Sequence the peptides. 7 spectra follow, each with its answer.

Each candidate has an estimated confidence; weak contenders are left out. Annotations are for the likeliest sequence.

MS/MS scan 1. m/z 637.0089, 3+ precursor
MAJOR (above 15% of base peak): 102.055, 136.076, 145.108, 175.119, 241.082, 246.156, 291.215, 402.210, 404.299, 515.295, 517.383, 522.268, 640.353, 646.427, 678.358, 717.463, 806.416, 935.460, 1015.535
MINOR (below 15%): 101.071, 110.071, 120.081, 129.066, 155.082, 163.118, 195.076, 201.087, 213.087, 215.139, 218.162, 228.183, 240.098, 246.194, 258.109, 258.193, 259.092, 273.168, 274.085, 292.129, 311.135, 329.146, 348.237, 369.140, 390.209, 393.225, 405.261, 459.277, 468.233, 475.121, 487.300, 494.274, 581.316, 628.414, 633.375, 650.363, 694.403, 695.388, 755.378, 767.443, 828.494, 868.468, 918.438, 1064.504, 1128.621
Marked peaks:
* 291.215 = y1+ +K[iTRAQ4plex]
* 404.299 = y2+ +I
* 517.383 = y3+ +I
* 646.427 = y4+ +E
* 717.463 = y5+ +A
* 273.168 = b1+ +[iTRAQ4plex]-Q
* 402.210 = b2+ +E
* 515.295 = b3+ +L
* 678.358 = b4+ +Y
* 806.416 = b5+ +Q
* 935.460 = b6+ +E
* 1064.504 = b7+ +E
* 628.414 = y4-H2O+
* 828.494 = y6-NH3+
* 918.438 = b6-NH3+
* 487.300 = a3+
* 650.363 = a4+
* 201.087 = int AE
* 240.098 = int QE-H2O
* 241.082 = int EE-H2O
* 258.109 = int QE
* 259.092 = int EE
* 292.129 = int YQ
* 311.135 = int EQA-H2O
* 329.146 = int EQA
* 101.071 = immonium Q
* 102.055 = immonium E
* 136.076 = immonium Y
* 145.108 = cleaved tag
Proposed sequence: [iTRAQ4plex]-QELYQEEQAEIIK[iTRAQ4plex]
How sure: firm, 99%

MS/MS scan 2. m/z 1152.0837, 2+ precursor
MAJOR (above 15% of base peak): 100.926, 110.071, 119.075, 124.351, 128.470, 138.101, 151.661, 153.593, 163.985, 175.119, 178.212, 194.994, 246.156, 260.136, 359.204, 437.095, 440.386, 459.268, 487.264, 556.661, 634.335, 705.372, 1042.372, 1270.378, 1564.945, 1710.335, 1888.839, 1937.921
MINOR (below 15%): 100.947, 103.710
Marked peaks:
* 175.119 = y1+ +R
* 246.156 = y2+ +A
* 260.136 = b1+ +[iTRAQ4plex]-D
* 359.204 = b2+ +V
* 487.264 = b3+ +Q
* 634.335 = b4+ +F
* 705.372 = b5+ +A
* 459.268 = a3+
* 110.071 = immonium H
Proposed sequence: [iTRAQ4plex]-DVQFAVQQVLQEEHFDAR
How sure: good, 90%

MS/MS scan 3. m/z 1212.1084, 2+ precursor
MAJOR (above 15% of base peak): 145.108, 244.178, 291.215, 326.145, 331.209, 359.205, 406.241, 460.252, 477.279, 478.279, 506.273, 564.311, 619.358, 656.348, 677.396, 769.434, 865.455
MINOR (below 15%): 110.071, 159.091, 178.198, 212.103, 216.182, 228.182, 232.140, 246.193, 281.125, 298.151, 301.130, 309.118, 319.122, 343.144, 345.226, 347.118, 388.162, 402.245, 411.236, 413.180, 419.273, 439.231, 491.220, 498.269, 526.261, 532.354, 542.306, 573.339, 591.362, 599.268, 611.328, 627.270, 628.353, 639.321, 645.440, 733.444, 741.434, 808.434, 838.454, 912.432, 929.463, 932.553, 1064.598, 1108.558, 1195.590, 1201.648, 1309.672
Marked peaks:
* 291.215 = y1+ +K[iTRAQ4plex]
* 406.241 = y2+ +D
* 477.279 = y3+ +A
* 564.311 = y4+ +S
* 677.396 = y5+ +L
* 808.434 = y6+ +M
* 865.455 = y7+ +G
* 1108.558 = y9+ +GW
* 1195.590 = y10+ +S
* 244.178 = b1+ +[iTRAQ4plex]-V
* 331.209 = b2+ +S
* 542.306 = b4+ +PN
* 656.348 = b5+ +N
* 769.434 = b6+ +L
* 929.463 = b7+ +C[Carbamidomethyl]
* 460.252 = y3-NH3+
* 639.321 = b5-NH3+
* 912.432 = b7-NH3+
* 216.182 = a1+
* 628.353 = a5+
* 741.434 = a6+
* 212.103 = int PN
* 301.130 = int GWG
* 319.122 = int C[Carbamidomethyl]W-CO
* 326.145 = int PNN
* 347.118 = int C[Carbamidomethyl]W
* 388.162 = int NLC[Carbamidomethyl]
* 413.180 = int SPNN
* 439.231 = int PNNL
* 159.091 = immonium W
* 145.108 = cleaved tag
Proposed sequence: [iTRAQ4plex]-VSPNNLC[Carbamidomethyl]WISGWGMLSADK[iTRAQ4plex]
How sure: firm, 99%

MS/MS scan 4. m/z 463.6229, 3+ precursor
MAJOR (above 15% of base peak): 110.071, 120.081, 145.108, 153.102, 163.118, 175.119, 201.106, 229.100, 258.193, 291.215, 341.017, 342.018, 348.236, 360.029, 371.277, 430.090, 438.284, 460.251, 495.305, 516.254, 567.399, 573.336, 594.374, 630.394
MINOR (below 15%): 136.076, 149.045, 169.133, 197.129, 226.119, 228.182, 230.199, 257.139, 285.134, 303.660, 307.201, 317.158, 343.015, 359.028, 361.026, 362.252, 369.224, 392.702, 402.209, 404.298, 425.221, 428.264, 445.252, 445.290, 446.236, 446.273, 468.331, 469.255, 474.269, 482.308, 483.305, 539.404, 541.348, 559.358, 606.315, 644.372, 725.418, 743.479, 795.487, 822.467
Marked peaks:
* 291.215 = y1+ +K[iTRAQ4plex]
* 438.284 = y2+ +F
* 495.305 = y3+ +G
* 594.374 = y4+ +V
* 725.418 = y5+ +M
* 822.467 = y6+ +P
* 258.193 = b1+ +[iTRAQ4plex]-L
* 371.277 = b2+ +I
* 468.331 = b3+ +P
* 567.399 = b4+ +V
* 795.487 = b6+ +PM
* 230.199 = a1+
* 539.404 = a4+
* 425.221 = int PVPM
* 120.081 = immonium F
* 145.108 = cleaved tag
Proposed sequence: [iTRAQ4plex]-LIPVPMVGFK[iTRAQ4plex]
How sure: firm, 99%

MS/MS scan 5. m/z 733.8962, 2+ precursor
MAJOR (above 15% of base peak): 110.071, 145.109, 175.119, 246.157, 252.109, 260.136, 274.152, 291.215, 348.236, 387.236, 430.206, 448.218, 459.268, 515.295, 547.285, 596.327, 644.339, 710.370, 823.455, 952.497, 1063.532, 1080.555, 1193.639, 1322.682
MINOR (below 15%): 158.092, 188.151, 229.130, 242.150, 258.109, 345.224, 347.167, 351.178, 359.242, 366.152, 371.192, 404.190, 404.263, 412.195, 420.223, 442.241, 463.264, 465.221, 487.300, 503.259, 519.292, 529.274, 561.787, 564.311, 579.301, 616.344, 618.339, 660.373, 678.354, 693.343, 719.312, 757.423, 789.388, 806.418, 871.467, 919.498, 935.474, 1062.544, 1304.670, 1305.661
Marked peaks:
* 175.119 = y1+ +R
* 246.157 = y2+ +A
* 345.224 = y3+ +V
* 459.268 = y4+ +N
* 596.327 = y5+ +H
* 710.370 = y6+ +N
* 823.455 = y7+ +I
* 952.497 = y8+ +E
* 1080.555 = y9+ +Q
* 1193.639 = y10+ +I
* 274.152 = b1+ +[iTRAQ4plex]-E
* 387.236 = b2+ +I
* 515.295 = b3+ +Q
* 644.339 = b4+ +E
* 757.423 = b5+ +I
* 871.467 = b6+ +N
* 561.787 = b8++ +HN
* 158.092 = y1-NH3+
* 229.130 = y2-NH3+
* 442.241 = y4-NH3+
* 579.301 = y5-NH3+
* 693.343 = y6-NH3+
* 935.474 = y8-NH3+
* 1062.544 = y9-H2O+
* 1063.532 = y9-NH3+
* 359.242 = a2+
* 487.300 = a3+
* 616.344 = a4+
* 242.150 = int IQ
* 252.109 = int NH
* 258.109 = int QE
* 351.178 = int HNV
* 366.152 = int NHN
* 371.192 = int IQE
* 465.221 = int NHNV
* 110.071 = immonium H
* 145.109 = cleaved tag
Proposed sequence: [iTRAQ4plex]-EIQEINHNVAR
How sure: firm, 99%

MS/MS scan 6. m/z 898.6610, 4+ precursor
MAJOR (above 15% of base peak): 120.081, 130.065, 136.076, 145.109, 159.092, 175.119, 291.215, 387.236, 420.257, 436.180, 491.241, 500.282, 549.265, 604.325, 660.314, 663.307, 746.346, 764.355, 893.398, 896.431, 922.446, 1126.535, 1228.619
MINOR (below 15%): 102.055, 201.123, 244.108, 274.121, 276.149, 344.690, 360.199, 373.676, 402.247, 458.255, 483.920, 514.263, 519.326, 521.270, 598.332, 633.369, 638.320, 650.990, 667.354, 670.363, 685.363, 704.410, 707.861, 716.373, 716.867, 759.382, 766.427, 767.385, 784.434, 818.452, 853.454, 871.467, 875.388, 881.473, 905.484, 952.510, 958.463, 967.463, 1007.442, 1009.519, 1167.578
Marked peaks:
* 175.119 = y1+ +R
* 344.690 = y5++
* 483.920 = y11+++
* 650.990 = y16+++
* 276.149 = b1+ +[iTRAQ4plex]-M
* 436.180 = b2+ +C[Carbamidomethyl]
* 549.265 = b3+ +I
* 663.307 = b4+ +N
* 764.355 = b5+ +T
* 893.398 = b6+ +E
* 514.263 = y4-H2O+
* 670.363 = y5-H2O+
* 660.314 = y10-NH3++
* 716.373 = y11-H2O++
* 716.867 = y11-NH3++
* 967.463 = y16-NH3++
* 746.346 = b5-H2O+
* 875.388 = b6-H2O+
* 521.270 = a3+
* 201.123 = int SL
* 244.108 = int WG
* 274.121 = int C[Carbamidomethyl]I
* 500.282 = int IRTE
* 102.055 = immonium E
* 120.081 = immonium F
* 159.092 = immonium W
* 145.109 = cleaved tag
Proposed sequence: [iTRAQ4plex]-MC[Carbamidomethyl]INTEWGAFGDDGSLEDIRTEFDRELDR
How sure: good, 90%

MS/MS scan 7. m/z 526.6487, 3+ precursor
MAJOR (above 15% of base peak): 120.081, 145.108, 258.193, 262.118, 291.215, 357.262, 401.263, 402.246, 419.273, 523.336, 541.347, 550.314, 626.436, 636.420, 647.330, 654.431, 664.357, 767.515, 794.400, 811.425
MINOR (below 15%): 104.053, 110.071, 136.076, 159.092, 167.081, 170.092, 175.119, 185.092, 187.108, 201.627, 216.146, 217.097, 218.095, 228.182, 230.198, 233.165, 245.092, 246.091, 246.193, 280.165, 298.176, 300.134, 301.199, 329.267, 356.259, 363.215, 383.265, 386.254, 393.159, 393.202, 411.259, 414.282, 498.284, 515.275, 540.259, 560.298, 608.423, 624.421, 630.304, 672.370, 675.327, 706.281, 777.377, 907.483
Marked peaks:
* 291.215 = y1+ +K[iTRAQ4plex]
* 419.273 = y2+ +Q
* 550.314 = y3+ +M
* 664.357 = y4+ +N
* 811.425 = y5+ +F
* 258.193 = b1+ +[iTRAQ4plex]-I
* 357.262 = b2+ +V
* 541.347 = b4+ +PS
* 654.431 = b5+ +L
* 767.515 = b6+ +L
* 401.263 = y2-H2O+
* 402.246 = y2-NH3+
* 201.627 = y2-NH3++
* 647.330 = y4-NH3+
* 794.400 = y5-NH3+
* 907.483 = y6-NH3+
* 523.336 = b4-H2O+
* 636.420 = b5-H2O+
* 230.198 = a1+
* 329.267 = a2+
* 626.436 = a5+
* 167.081 = int PS-H2O
* 185.092 = int PS
* 218.095 = int NM-CO
* 246.091 = int NM
* 262.118 = int FN
* 280.165 = int PSL-H2O
* 298.176 = int PSL
* 393.159 = int FNM
* 411.259 = int PSLL
* 672.370 = int PSLLFN
* 104.053 = immonium M
* 120.081 = immonium F
* 145.108 = cleaved tag
Proposed sequence: [iTRAQ4plex]-IVPSLLFNMQK[iTRAQ4plex]
How sure: firm, 99%

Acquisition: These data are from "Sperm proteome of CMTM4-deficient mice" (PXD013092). The specimen is from Mus musculus. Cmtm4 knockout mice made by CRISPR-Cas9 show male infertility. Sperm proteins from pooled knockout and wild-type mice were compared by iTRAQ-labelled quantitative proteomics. Recorded for this sample: material: sperm; itraq mix: Cmtm4 knockout and wild type. Enzymatic digestion was performed using trypsin. The data come from Q Exactive.